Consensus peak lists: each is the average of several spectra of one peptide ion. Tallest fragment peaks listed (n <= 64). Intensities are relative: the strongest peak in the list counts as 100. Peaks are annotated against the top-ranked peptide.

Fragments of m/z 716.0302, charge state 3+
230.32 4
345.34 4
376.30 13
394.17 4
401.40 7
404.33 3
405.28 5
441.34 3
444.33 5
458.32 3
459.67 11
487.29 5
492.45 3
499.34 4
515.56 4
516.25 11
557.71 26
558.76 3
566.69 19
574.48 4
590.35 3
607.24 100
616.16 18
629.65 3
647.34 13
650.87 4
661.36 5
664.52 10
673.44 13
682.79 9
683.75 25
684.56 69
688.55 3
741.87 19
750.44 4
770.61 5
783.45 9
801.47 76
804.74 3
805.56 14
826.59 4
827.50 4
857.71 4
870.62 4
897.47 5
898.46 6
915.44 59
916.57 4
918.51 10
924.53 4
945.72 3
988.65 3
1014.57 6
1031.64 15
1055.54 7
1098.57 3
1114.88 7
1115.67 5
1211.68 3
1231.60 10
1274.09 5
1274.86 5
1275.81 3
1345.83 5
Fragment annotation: {"401.40": "y8++", "405.28": "y3", "458.32": "y9++", "516.25": "y4-NH3", "566.69": "b9++", "590.35": "y5", "607.24": "b10-H2O++", "616.16": "b10++", "647.34": "y6", "664.52": "b11-H2O++", "673.44": "b11++", "741.87": "b13-H2O++ or b13-NH3++", "750.44": "b13++", "783.45": "y8-H2O", "801.47": "y8", "805.56": "b6", "897.47": "y9-H2O", "898.46": "y9-NH3", "915.44": "y9", "916.57": "y9 isotope", "918.51": "b7", "1014.57": "y10", "1031.64": "b8", "1098.57": "y11-NH3", "1211.68": "y12-NH3", "1231.60": "b10", "1345.83": "b11"}
Sequence: (tmt)-GC(cam)DGSVLLTVNPGGGQTER 99%
Modified residues: a TMT 6/10/11-plex tag on the N-terminus and carbamidomethylation on C2; Calculated mass: 2145.0687 Da; Bonds covered: 9 of 18; Protein's organism: Zea mays

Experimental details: Sample organism: Zea mays. Fragmentation used: CID. Fragment tolerance: 0.5 m/z.